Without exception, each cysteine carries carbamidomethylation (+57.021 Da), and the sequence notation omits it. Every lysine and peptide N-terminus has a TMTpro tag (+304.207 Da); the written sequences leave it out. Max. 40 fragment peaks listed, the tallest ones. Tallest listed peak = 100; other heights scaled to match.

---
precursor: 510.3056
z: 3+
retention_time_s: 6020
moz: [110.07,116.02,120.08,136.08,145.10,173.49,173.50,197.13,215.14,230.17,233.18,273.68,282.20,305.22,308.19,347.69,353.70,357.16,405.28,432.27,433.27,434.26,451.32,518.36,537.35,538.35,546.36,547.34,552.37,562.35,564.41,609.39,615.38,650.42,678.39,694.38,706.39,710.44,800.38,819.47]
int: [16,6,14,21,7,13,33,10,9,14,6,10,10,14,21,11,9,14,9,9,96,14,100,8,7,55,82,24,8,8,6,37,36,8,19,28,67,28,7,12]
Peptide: QLCLTASK
Probability correct: 99%
Formula: C54[13C]14H119N13[15N]4O19S; Calculated monoisotopic mass: 1527.8940 Da; Matched intensity: 60%; Observed mass: 1527.895 Da; Residues whose order the peaks leave open: none
Matched peaks:
mz,ion
197.13,internal LT-H2O
215.14,internal LT
305.22,whole tag
405.28,a1
433.27,b1
451.32,y1
518.36,a2
538.35,y2
546.36,b2
609.39,y3
678.39,a3
706.39,b3
710.44,y4
819.47,b4

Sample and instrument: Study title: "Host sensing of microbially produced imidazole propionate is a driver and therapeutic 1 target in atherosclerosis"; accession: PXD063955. The origin of the sample is Mus musculus. The digesting enzyme was trypsin. Acquired on Orbitrap Fusion with HCD.